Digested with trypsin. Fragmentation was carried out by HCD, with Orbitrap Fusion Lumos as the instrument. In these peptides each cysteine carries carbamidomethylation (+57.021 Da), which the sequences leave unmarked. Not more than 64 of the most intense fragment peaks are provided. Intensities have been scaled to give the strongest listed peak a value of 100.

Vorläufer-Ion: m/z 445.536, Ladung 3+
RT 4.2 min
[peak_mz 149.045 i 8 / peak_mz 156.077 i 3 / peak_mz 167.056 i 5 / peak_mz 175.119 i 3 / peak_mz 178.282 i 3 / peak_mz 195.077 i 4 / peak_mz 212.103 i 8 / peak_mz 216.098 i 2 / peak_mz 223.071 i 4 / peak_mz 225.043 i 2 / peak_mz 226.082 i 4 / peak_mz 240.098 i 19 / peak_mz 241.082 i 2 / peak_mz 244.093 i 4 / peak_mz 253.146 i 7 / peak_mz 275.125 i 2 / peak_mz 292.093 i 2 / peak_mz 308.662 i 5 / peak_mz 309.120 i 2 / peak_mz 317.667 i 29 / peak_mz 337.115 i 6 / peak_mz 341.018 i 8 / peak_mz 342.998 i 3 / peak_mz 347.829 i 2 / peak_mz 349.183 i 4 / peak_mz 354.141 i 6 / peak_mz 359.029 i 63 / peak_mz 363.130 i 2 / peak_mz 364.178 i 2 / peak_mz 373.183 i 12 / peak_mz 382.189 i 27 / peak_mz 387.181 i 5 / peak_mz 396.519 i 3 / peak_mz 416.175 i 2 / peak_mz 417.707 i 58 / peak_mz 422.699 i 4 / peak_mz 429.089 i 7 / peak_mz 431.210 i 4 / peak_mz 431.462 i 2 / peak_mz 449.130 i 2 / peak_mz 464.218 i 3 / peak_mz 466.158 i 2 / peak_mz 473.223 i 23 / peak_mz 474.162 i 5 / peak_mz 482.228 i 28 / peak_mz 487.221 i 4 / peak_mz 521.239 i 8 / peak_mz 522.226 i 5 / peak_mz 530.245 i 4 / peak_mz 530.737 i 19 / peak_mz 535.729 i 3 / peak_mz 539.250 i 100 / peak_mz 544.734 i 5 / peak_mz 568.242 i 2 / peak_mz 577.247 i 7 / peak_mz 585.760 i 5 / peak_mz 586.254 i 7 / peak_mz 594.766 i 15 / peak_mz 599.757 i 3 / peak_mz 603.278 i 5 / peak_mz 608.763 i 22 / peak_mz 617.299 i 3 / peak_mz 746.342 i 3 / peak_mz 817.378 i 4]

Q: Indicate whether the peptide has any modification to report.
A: No, none to report.

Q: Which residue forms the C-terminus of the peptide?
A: Residue: arginine (R).

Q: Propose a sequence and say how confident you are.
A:
1. EQNEAEERSSR (confident, 99%)

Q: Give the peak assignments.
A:
mz,ion
175.119,y(1)
216.098,internal NE-CO
226.082,internal NE-H2O
240.098,b(2)-H2O
241.082,b(2)-NH3
244.093,internal NE
253.146,y(4)++
308.662,y(5)-H2O++
317.667,y(5)++
349.183,y(3)
354.141,b(3)-H2O
373.183,y(6)-H2O++
382.189,y(6)++
417.707,y(7)++
473.223,y(8)-H2O++
482.228,y(8)++
530.245,y(9)-H2O++
530.737,y(9)-NH3++
539.250,y(9)++
594.766,y(10)-NH3++
603.278,y(10)++
617.299,y(5)-NH3
746.342,y(6)-NH3
817.378,y(7)-NH3

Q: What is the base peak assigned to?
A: The identity of the m/z 539.250 peak is y(9)++: the last 9 residues (NEAEERSSR), charge 2+.